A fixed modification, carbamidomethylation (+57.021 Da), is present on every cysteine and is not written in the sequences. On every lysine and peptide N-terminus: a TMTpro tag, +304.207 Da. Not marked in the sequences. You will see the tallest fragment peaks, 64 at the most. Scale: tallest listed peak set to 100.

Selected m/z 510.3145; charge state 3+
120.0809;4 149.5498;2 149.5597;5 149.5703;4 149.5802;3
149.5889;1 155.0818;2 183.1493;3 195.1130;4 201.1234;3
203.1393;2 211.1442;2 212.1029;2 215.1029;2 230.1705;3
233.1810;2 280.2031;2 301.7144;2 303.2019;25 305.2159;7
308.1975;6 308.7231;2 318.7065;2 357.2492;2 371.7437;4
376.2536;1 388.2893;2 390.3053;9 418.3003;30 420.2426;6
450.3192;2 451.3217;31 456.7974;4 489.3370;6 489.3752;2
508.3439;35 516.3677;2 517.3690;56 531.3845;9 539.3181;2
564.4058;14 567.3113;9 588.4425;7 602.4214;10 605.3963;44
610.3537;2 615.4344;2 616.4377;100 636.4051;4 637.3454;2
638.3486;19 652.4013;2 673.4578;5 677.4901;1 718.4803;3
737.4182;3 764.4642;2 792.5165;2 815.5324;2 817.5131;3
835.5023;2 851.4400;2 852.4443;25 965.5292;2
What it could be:
1) DFAVDIIK (confidence 99%)
Modified residues: only the fixed ones | Theoretical neutral mass: 1527.9158 Da | Precursor error: +3.9 ppm | Protein: Inorganic pyrophosphatase (Ppa1, Q9D819) | Order not shown by the fragments: none
What each peak is: 451.3217 y1, 852.4443 b5, 638.3486 b3, 564.4058 y2, 567.3113 b2, 305.2159 whole tag, 420.2426 b1, 120.0809 F immonium, 737.4182 b4, 610.3537 a3, 792.5165 y4, 965.5292 b6, 539.3181 a2, 677.4901 y3
Likely also present: IVVPPLPGK/3 at m/z 510.01, with 508.3439 y2, 517.3690 b2, 605.3963 y3, 616.4377 b3, 718.4803 y4, 815.5324 y5

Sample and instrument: In terms of species, the sample is from Mus musculus. Digested with trypsin. The mass spectrometer used was Orbitrap Fusion, with HCD as the fragmentation method.